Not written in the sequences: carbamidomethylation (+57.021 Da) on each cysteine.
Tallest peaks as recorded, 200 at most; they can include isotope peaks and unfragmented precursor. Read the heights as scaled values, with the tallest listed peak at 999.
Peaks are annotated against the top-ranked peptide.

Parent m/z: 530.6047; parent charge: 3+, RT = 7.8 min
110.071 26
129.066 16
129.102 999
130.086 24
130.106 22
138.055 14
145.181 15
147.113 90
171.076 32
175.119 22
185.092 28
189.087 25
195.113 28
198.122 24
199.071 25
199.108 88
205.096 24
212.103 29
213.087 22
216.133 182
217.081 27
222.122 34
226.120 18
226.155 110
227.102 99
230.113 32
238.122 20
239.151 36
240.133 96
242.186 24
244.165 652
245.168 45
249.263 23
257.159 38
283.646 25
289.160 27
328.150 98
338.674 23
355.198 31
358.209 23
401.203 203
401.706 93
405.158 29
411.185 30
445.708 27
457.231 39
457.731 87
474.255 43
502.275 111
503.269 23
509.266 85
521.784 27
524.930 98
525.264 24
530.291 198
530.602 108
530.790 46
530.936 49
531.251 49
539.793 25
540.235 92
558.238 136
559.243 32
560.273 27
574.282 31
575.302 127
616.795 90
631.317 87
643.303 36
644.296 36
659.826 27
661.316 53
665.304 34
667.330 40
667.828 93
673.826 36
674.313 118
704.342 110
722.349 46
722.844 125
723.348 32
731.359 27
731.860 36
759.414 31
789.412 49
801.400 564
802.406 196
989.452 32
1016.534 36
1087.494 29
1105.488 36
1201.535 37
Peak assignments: y1 = 147.113, y2 = 244.165, y4 = 474.255, y5 = 575.302, y6 = 704.342, y7 = 801.400, y7(2+) = 401.203, y9 = 1016.534, y11(2+) = 616.795, y12(2+) = 667.330, y13(2+) = 731.359, b2 = 257.159, b3 = 358.209, b5 = 574.282, b6 = 661.316, b7 = 789.412, b12(2+) = 673.826, b13(2+) = 722.349, y1-H2O = 129.102, y1-NH3 = 130.086, y2-H2O = 226.155, y3-H2O = 355.198, y4-NH3 = 457.231, y13-NH3(2+) = 722.844, b2-H2O = 239.151, b2-NH3 = 240.133, b6-H2O = 643.303, b6-NH3 = 644.296, b12-NH3(2+) = 665.304, precursor-NH3(3+) = 524.930, precursor(3+) = 530.602, int TS-H2O = 171.076, int TS = 189.087, int SK-H2O = 198.122, int SE-H2O = 199.071, int PE-CO = 199.108, int QT-H2O = 212.103, int SK = 216.133, int SE = 217.081, int PE = 227.102, int QT = 230.113, int PET = 328.150, int PETTE = 558.238, y1-H2O isotope = 130.106, y2 isotope = 245.168, y7(2+) isotope = 401.706, precursor-NH3(3+) isotope = 525.264, precursor(3+) isotope = 530.936, int PETTE isotope = 559.243, y13-NH3(2+) isotope = 723.348, y13(2+) isotope = 731.860, y7 isotope = 802.406
Sequence: KQTSESKPETTEPK, probability 0.99
Modified residues: none; Elemental formula: C66H112N18O27; Calculated mass: 1588.7944 Da; Share of listed intensity explained: 76%; Bond coverage: 11 of 13; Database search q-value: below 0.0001; Protein match: Uncharacterized protein (MEDL_24753, A0A8S3RQ78); Taxon: Mytilus edulis; Precursor neutral mass: 1588.792 Da

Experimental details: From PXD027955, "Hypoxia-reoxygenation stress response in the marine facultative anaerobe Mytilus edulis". organism=Mytilus edulis. Sample conditions: material: digestive gland mitochondria; extract: phosphoprotein enrichment; treatment: hypoxia-reoxygenation (10 min anoxia, 15 min reoxygenation). Digestion was done with trypsin. Spectrometer: Q Exactive.